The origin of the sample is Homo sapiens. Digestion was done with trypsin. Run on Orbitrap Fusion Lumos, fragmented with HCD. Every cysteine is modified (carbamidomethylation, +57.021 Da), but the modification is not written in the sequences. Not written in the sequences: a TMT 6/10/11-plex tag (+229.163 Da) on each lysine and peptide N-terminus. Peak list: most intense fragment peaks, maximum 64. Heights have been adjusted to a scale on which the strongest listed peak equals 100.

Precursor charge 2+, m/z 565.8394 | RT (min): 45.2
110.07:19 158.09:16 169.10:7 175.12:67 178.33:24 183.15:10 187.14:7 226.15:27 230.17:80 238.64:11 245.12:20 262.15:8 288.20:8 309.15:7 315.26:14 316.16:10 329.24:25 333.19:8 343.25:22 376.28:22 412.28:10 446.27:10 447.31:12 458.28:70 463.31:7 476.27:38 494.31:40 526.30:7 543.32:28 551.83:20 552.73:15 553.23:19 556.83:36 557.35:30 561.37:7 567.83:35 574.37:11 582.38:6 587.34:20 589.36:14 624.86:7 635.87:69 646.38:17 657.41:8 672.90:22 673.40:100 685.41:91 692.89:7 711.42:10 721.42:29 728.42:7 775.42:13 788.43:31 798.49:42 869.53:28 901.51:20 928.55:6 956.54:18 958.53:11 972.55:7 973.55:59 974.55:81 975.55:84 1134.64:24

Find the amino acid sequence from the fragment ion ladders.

Precursor neutral mass is 1129.664 Da (m/z 565.8394, charge state 2+).

From a start of water plus a proton (19.018), the y ions read from the C-terminal end:
y1 175.12: +156.10 = R
y2 262.15: +87.03 = S
y3 333.19: +71.04 = A
y4 446.27: +113.08 = L/I
y6 673.40: +227.13 = a gap (could be A + R, or L/I + N, or Q + V, in either order)
y7 788.43: +115.03 = D
Mass difference, last y ion to MH+: 342.24 = L/I with the terminal +229.16

b series, read from the N-terminus, starting from a proton (1.007):
b1 343.25: +342.24 = L/I with the terminal +229.16
b2 458.28: +115.03 = D
b3 557.35: +99.07 = V
b4 685.41: +128.06 = Q
b5 798.49: +113.08 = L/I
b6 869.53: +71.04 = A
The gap from the last b ion to the whole peptide (MH+, less water) is 243.13, which corresponds to a gap (could be R + S, in either order)

matched_peptide = LDVQLASR; calculated_mass = 1129.666 Da. The ladders do not distinguish L from I.

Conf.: almost certain
Fragment assignments: y1-NH3 (158.09) | y1 (175.12) | tag ion (230.17) | y2-NH3 (245.12) | y2 (262.15) | a1 (315.26) | y3-NH3 (316.16) | y3 (333.19) | b1 (343.25) | y4 (446.27) | b2 (458.28) | precursor-H2O++ (556.83) | b3 (557.35) | a4 (657.41) | y6 (673.40) | b4 (685.41) | y7 (788.43) | b5 (798.49) | b6 (869.53)
Probably co-isolated: VM(ox)LGETNPADSKPGTIR (4+), giving y2 (288.20) | b2 (476.27) | y5 (543.32) | b3 (589.36) | b4 (646.38) | b5 (775.42)